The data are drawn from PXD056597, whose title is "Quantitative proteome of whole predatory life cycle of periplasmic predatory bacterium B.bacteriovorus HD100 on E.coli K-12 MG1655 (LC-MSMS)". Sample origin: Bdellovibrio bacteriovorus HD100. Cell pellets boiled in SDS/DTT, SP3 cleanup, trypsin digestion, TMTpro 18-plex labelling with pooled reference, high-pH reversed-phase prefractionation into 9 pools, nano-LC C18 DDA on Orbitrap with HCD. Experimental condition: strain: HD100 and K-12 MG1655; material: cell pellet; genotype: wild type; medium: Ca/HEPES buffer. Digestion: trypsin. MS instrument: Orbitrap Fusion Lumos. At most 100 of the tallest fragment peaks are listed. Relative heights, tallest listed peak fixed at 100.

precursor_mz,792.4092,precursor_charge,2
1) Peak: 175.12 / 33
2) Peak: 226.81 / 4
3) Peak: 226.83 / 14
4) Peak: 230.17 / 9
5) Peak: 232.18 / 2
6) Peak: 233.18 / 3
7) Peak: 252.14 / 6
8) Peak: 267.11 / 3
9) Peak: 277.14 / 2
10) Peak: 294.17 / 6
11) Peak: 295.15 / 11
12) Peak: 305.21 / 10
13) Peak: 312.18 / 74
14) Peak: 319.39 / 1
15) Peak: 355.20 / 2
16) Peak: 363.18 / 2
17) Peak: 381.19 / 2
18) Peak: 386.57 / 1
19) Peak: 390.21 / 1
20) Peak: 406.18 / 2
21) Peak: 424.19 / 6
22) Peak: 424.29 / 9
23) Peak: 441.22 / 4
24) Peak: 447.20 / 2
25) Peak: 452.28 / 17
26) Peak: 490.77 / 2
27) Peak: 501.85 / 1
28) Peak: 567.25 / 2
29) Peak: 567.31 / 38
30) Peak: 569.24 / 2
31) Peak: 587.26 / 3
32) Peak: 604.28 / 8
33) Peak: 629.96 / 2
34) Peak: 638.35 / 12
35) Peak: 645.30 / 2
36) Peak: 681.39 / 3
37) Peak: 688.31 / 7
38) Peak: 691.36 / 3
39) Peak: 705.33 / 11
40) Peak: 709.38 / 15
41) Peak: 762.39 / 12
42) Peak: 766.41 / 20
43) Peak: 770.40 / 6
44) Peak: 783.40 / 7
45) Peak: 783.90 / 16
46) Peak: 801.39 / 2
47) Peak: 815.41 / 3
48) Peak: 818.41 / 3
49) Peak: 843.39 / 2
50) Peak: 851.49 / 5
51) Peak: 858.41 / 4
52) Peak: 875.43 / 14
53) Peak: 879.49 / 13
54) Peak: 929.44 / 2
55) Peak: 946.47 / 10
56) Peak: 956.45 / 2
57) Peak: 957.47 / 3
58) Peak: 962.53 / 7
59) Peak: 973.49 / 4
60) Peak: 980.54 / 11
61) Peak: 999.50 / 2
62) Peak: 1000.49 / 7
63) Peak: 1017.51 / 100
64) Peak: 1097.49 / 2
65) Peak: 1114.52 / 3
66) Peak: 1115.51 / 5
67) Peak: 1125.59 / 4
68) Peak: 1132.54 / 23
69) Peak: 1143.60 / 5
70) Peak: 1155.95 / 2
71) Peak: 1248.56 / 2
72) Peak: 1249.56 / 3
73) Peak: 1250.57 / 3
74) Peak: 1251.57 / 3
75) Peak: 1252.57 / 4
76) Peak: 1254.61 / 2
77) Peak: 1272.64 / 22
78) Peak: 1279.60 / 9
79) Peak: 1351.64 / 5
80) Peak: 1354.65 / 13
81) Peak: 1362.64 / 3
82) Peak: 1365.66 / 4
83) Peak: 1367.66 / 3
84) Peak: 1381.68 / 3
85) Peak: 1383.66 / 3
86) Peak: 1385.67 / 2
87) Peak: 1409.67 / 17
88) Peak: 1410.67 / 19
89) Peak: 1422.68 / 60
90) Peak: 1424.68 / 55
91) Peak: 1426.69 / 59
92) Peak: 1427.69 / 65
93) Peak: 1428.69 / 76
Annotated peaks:
175.12: y1+
312.18: y2+
441.22: y3+
604.28: y4+
705.33: y5+
818.41: y6+
875.43: y7+
946.47: y8+
1017.51: y9+
1132.54: y10+
452.28: b1+
567.31: b2+
638.35: b3+
709.38: b4+
766.41: b5+
879.49: b6+
980.54: b7+
1143.60: b8+
1272.64: b9+
294.17: y2-H2O+
295.15: y2-NH3+
424.19: y3-NH3+
587.26: y4-NH3+
688.31: y5-NH3+
801.39: y6-NH3+
858.41: y7-NH3+
929.44: y8-NH3+
999.50: y9-H2O+
1000.49: y9-NH3+
1114.52: y10-H2O+
1115.51: y10-NH3+
962.53: b7-H2O+
1125.59: b8-H2O+
424.29: a1+
681.39: a4+
851.49: a6+
783.40: parent-H2O++
783.90: parent-NH3++
267.11: EH internal
305.21: whole tag
Leading candidate: (+304.21)-FDAAGITYEHR - almost certain, 99%
Chemical formula: C65[13C]7H107N17[15N]2O21
Calculated monoisotopic mass: 1582.8064 Da
Mass error: -1.6 ppm
Explained intensity: 52%
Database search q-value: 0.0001
Observed mass: 1582.804 Da
Stretches of unproven order: none